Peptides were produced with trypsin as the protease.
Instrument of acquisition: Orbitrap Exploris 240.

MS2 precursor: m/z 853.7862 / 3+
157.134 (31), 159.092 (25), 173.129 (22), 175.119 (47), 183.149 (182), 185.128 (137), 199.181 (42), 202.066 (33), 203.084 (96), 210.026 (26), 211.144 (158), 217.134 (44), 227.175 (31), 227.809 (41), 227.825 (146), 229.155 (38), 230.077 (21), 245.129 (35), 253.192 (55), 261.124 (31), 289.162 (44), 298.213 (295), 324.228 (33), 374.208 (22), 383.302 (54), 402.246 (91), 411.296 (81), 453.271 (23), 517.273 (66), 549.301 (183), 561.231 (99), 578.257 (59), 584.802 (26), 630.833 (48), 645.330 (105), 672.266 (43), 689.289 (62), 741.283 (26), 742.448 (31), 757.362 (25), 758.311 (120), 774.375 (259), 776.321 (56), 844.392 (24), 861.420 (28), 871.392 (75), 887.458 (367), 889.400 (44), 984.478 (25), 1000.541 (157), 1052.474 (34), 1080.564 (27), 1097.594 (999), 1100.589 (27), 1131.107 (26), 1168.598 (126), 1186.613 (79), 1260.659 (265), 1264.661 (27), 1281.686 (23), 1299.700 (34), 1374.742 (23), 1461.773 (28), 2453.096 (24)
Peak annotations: 175.119 y1 +R, 289.162 y2 +N, 402.246 y3 +L, 517.273 y4 +D, 645.330 y5 +Q, 774.375 y6 +E, 887.458 y7 +I, 1000.541 y8 +I, 1097.594 y9 +P, 549.301 y9++, 1260.659 y10 +Y, 630.833 y10++, 185.128 b2 +IA, 298.213 b3 +I, 411.296 b4 +I, 742.448 b7 +PFS, 1186.613 b11, 1299.700 b12 +I, 1080.564 y9-NH3, 1168.598 b11-H2O, 1281.686 b12-H2O, 157.134 a2, 383.302 a4, 183.149 internal-IP-CO, 199.181 internal-II-CO, 211.144 internal-IP, 217.134 internal-PF-CO, 227.175 internal-II, 230.077 internal-ND, 245.129 internal-PF, 261.124 internal-YP, 324.228 internal-IIP, 374.208 internal-IYP, 453.271 internal-PIIE, 561.231 internal-PFSND, 689.289 internal-PFSNDQ
Ranking: {"IAIIPFSNDQSIYPIIEQDLNR": "50%", "IAILPFSNDQSIYPIIEQDLNR": "50%"}